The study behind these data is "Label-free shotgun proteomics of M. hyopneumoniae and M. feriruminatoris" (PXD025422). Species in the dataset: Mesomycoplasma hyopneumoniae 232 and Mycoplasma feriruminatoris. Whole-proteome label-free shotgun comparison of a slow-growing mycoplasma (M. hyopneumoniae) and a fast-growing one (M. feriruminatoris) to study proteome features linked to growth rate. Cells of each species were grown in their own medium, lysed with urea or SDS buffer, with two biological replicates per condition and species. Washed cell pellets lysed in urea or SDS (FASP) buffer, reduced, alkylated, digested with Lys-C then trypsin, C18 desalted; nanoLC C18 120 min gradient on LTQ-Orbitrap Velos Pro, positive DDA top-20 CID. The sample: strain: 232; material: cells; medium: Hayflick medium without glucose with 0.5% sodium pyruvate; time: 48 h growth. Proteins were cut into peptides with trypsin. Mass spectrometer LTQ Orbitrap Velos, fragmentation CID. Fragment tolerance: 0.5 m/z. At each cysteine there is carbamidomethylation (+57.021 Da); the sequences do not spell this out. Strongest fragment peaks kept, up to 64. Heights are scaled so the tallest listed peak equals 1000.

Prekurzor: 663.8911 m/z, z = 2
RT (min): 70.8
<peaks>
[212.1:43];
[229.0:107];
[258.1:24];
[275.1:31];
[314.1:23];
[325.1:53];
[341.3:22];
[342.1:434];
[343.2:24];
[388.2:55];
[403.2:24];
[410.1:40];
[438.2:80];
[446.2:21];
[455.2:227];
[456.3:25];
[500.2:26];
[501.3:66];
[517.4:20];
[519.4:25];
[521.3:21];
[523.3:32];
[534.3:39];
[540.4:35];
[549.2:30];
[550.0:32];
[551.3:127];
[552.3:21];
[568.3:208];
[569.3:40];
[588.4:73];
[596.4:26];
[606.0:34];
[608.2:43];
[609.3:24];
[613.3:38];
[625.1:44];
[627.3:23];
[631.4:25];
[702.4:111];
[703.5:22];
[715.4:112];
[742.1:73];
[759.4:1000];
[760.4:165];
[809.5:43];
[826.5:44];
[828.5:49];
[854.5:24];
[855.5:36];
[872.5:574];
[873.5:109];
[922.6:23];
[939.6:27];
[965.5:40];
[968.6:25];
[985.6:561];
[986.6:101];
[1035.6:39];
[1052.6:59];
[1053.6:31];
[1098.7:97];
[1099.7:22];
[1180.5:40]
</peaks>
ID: NNILIGNSLIQK 0.99
Theoretical neutral mass: 1325.7667 Da | Explained intensity: 84% | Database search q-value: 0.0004 | Order not fixed by the main ion series: Q11-K12
Identified fragments: 212.1: b2-NH3 | 229.0: b2 | 258.1: y2-NH3 | 275.1: y2 | 314.1: a3 | 325.1: b3-NH3 | 342.1: b3 | 388.2: y3 | 438.2: b4-NH3 | 455.2: b4 | 456.3: b4 M+1 | 501.3: y4 | 540.4: a5 | 551.3: b5-NH3 | 552.3: b5-NH3 M+1 | 568.3: b5 | 569.3: b5 M+1 | 588.4: y5 | 702.4: y6 | 703.5: y6 M+1 | 759.4: y7 | 760.4: y7 M+1 | 809.5: b8-NH3 | 826.5: b8 | 854.5: y8-H2O | 855.5: y8-NH3 | 872.5: y8 | 873.5: y8 M+1 | 922.6: b9-NH3 | 939.6: b9 | 968.6: y9-NH3 | 985.6: y9 | 986.6: y9 M+1 | 1035.6: b10-NH3 | 1052.6: b10 | 1053.6: b10 M+1 | 1098.7: y10 | 1099.7: y10 M+1